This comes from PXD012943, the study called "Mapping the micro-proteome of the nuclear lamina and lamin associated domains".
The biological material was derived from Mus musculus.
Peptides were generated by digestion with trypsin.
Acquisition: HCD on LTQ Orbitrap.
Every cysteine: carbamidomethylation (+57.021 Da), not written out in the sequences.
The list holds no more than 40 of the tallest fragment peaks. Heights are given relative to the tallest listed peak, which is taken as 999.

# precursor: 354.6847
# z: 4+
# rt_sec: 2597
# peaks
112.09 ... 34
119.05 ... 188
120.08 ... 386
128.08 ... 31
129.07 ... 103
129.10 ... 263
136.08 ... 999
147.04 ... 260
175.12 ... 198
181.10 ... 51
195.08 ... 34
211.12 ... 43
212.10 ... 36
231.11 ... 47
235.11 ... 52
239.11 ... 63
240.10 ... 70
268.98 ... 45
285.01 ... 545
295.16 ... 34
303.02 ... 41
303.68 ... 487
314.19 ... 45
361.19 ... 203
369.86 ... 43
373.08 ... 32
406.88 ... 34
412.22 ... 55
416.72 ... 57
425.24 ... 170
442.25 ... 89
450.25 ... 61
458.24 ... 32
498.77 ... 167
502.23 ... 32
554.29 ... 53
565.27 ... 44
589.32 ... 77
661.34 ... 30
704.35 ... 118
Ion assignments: 175.12 y1 +R; 303.68 y4(2+) +FQR; 361.19 y5(2+) +D; 425.24 y6(2+) +K; 498.77 y7(2+) +F; 314.19 y2-NH3; 442.25 y3-NH3; 589.32 y4-NH3; 295.16 y4-NH3(2+); 704.35 y5-NH3; 416.72 y6-NH3(2+); 554.29 y8-NH3(2+); 112.09 Imm-R-NH3; 120.08 Imm-F; 136.08 Imm-Y
Assignment: YQQFKDFQRR (0.99)
Molecular formula: C64H94N20O17
Theoretical neutral mass: 1414.7106 Da
Error: -0.6 ppm
Share of listed intensity explained: 58%
Backbone bonds with an ion: 5 of 9
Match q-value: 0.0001
Order not shown by the fragments: Y1-Q3, F7-R9